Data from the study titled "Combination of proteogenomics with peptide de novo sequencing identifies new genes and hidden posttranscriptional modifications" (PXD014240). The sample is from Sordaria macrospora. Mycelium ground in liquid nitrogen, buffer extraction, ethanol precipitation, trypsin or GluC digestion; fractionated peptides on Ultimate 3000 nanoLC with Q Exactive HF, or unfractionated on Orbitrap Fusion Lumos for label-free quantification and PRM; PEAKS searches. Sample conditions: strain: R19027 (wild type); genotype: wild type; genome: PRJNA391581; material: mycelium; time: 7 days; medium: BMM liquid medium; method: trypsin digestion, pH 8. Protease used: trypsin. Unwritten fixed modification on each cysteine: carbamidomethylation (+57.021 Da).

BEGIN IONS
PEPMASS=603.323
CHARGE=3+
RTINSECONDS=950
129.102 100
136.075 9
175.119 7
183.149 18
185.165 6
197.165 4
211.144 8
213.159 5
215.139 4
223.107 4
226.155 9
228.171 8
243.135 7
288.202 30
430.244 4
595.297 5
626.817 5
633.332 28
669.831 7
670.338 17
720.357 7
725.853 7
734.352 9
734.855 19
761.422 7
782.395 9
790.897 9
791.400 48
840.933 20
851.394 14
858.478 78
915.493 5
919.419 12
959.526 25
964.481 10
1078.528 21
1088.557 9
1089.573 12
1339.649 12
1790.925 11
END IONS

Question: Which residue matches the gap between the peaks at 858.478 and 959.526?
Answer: That is a gap of 101.048, so it matches threonine (T) (residue mass 101.048).

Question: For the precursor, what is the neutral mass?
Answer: M = (m/z − 1.00728) × 3 = 1806.947 Da.

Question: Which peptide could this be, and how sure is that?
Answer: KVIESYETPKGNSLSR, 0.99

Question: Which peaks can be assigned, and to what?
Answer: 175.119 y1, 633.332 y6, 761.422 y7, 858.478 y8, 959.526 y9, 1088.557 y10, 669.831 y12++, 734.352 y13++, 790.897 y14++, 228.171 b2, 725.853 y13-NH3++, 782.395 y14-NH3++, 211.144 b2-NH3, 136.075 imm(Y)